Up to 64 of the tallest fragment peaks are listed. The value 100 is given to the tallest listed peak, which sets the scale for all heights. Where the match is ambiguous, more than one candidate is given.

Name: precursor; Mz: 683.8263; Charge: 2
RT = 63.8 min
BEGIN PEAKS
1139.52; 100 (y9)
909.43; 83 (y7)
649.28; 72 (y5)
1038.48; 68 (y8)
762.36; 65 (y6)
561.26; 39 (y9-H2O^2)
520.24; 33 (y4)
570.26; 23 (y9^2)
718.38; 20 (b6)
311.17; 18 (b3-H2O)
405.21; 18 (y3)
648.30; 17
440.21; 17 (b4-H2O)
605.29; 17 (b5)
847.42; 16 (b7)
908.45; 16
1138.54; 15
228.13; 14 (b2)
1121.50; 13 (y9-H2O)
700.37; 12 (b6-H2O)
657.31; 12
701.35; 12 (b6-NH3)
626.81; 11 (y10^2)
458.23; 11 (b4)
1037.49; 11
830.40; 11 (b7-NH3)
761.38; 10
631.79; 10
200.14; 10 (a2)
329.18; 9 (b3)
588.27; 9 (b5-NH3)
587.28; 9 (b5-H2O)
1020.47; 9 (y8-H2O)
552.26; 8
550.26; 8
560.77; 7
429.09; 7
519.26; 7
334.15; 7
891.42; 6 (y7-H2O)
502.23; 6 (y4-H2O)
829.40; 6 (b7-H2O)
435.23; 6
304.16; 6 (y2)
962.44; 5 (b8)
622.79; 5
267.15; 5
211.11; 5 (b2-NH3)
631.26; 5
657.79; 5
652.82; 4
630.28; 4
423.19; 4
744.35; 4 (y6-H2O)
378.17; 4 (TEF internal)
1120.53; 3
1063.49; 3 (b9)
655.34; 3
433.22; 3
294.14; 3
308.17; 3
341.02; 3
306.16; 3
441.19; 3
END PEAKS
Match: NLTEFLEN[Deamidated]TER (very high, 99%)
Modified residues: deamidation on N8
Elemental formula: C58H91N15O23
Monoisotopic mass: 1365.6412 Da
Bond coverage: 9 of 10
From protein: Merozoite surface protein MSA180 (PF3D7_1014100, Q8IJQ4)

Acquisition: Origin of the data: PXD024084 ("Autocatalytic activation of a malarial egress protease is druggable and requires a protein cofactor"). The sample is from Plasmodium falciparum 3D7. Recorded for this sample: material: schizonts (in human erythrocytes); extract: anti-HA immunoprecipitate, SDS-PAGE gel band; fraction: gel band I. Digest: trypsin. Fragmentation: CID; instrument: Orbitrap Fusion Lumos.